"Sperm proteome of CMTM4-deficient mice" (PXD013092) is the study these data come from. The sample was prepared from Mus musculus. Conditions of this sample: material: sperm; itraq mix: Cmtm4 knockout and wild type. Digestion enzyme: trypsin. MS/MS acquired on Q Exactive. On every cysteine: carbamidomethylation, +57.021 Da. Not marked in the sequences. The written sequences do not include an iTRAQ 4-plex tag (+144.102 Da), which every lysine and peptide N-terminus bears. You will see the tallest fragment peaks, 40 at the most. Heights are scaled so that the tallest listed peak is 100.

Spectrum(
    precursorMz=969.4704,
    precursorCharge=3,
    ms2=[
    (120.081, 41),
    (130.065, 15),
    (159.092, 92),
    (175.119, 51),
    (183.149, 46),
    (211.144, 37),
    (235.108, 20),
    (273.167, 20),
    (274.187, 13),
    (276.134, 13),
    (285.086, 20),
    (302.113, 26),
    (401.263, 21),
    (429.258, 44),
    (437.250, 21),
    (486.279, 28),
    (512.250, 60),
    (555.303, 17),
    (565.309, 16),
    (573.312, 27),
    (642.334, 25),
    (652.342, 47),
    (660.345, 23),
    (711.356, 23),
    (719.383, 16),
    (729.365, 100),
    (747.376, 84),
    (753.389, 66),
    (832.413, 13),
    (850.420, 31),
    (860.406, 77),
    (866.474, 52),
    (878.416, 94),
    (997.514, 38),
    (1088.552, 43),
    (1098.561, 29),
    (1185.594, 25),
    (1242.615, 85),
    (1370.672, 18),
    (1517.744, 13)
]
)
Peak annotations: y1 at 175.119, y2 at 274.187, y3 at 437.250, y4 at 565.309, y5 at 652.342, y6 at 753.389, y7 at 866.474, y8 at 997.514, y9 at 1098.561, y10 at 1185.594, y11 at 1242.615, y12 at 1370.672, y13 at 1517.744, b1 at 273.167, b3 at 429.258, b4 at 486.279, b5 at 573.312, b6 at 660.345, b7 at 747.376, b8 at 878.416, b10 at 1088.552, b5-H2O at 555.303, b6-H2O at 642.334, b7-H2O at 729.365, b8-H2O at 860.406, a3 at 401.263, a7 at 719.383, a8 at 850.420, internal-PL-CO at 183.149, internal-PL at 211.144, internal-FQ at 276.134, internal-WD at 302.113, internal-PLWD at 512.250, imm(F) at 120.081, imm(W) at 159.092
Best candidate: QGVGSSSMPLWDFQGSTMLTSQYVR (confidence 0.99)
Modifications: only the fixed ones
Molecular formula: C124[13C]3H196N33[15N]O40S2
Theoretical neutral mass: 2905.3860 Da
Precursor mass error: +1.1 ppm
Cleavages seen: 21 of 24
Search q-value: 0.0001
Measured neutral mass: 2905.389 Da
Specificity: one end was not made by the enzyme